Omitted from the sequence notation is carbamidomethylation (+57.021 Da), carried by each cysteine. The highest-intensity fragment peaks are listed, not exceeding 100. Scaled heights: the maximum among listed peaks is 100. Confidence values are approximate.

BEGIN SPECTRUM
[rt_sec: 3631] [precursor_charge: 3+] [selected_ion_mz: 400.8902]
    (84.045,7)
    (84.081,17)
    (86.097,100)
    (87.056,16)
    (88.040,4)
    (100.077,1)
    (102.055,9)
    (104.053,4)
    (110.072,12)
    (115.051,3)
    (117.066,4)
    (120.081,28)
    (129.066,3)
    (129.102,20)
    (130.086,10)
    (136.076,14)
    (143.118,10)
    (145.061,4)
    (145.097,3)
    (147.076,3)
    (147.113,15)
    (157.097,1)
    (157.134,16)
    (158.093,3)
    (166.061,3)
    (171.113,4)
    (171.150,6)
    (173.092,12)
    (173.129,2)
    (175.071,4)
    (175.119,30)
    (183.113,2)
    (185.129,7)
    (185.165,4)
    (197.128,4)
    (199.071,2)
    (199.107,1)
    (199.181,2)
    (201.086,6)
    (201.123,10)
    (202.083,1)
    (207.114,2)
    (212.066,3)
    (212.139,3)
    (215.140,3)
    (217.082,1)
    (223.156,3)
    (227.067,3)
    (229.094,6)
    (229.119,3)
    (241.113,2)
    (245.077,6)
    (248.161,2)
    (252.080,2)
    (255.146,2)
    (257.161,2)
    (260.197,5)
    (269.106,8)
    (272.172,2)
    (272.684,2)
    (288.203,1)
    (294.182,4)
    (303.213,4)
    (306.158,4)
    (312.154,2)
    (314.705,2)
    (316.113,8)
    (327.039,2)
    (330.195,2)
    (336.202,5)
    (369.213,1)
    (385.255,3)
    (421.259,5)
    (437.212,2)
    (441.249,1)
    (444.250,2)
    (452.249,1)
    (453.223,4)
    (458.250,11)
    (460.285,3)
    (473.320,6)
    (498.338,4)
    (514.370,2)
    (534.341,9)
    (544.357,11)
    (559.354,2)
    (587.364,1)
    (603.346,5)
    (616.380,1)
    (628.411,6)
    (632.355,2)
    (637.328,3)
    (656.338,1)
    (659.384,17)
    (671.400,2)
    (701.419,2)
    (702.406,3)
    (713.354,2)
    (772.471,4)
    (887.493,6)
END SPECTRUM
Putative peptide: LAEDIDAAVKR
Certainty: 0.99
PTMs: none
Elemental formula: C51H89N15O18
Error: -1.9 ppm
Explained intensity: 41%
Bond coverage: 8 of 10
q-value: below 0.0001
Residues the ladder does not order: L1-A2, A8-V9
Fragment matches:
mz,ion
84.045,immonium E-H2O
84.081,immonium K-NH3
86.097,immonium L/I
88.040,immonium D
102.055,immonium E
157.134,a2
158.093,y1-NH3
175.119,y1
185.129,b2
272.684,y5²⁺
303.213,y2
316.113,internal AED
330.195,y6²⁺
385.255,y3-NH3
444.250,y8²⁺
473.320,y4
544.357,y5
659.384,y6
772.471,y7
887.493,y8

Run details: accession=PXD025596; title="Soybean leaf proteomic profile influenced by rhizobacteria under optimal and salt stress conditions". The material is from Glycine max. The sample: material: leaf; setting: growth chamber, vermiculite; time: 28 days after planting. Peptides were generated by digestion with trypsin. The mass spectrometer used for acquisition was Q Exactive HF.